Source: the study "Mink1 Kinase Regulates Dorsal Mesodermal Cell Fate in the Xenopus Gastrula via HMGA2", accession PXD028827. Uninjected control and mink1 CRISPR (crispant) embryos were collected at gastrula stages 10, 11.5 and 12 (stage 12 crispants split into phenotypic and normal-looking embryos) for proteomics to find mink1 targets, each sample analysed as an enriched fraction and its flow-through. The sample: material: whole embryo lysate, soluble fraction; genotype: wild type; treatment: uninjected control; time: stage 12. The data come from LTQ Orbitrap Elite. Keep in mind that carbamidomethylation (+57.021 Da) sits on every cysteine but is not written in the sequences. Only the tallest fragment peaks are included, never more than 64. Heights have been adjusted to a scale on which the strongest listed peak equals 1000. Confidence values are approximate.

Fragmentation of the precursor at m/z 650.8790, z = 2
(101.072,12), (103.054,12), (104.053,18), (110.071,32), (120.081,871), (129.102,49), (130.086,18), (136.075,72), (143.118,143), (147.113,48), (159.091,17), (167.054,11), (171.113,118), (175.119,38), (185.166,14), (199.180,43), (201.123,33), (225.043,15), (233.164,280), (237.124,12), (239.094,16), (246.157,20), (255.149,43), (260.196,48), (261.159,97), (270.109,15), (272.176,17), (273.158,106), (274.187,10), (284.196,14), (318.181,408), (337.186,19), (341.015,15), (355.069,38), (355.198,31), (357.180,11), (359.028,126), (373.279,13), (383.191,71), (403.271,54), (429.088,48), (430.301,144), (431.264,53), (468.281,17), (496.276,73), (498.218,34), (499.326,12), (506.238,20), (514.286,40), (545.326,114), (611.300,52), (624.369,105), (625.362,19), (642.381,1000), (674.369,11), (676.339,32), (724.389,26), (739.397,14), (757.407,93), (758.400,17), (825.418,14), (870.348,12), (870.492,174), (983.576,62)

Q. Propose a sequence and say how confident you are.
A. GLFIIDPN[+0.9840]GIIK, 99%

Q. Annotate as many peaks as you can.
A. {"y1": 147.113, "y2": 260.196, "y3": 373.279, "y4": 430.301, "y5": 545.326, "y6": 642.381, "y7": 757.407, "y8": 870.492, "y9": 983.576, "b2": 171.113, "b3": 318.181, "b4": 431.264, "y1-H2O": 129.102, "y1-NH3": 130.086, "y7-H2O": 739.397, "a2": 143.118, "a4": 403.271, "LF-CO internal": 233.164, "LF internal": 261.159, "PN[+0.9840]G internal": 270.109, "GII internal": 284.196, "PN[+0.9840]GI internal": 383.191, "PN[+0.9840]GII internal": 496.276, "Imm-F": 120.081, "y7+i": 758.400}

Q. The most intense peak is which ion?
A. The signal at m/z 642.381 corresponds to y6, namely the last 6 residues (PNGIIK), charge 1+.

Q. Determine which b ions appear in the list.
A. b2, b3 and b4.

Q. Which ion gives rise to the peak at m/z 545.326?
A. You are looking at y5 at m/z 545.326, which corresponds to the last 5 residues (NGIIK), charge 1+.

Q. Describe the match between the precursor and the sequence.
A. With a calculated m/z of 650.8792, the error comes to -0.3 ppm.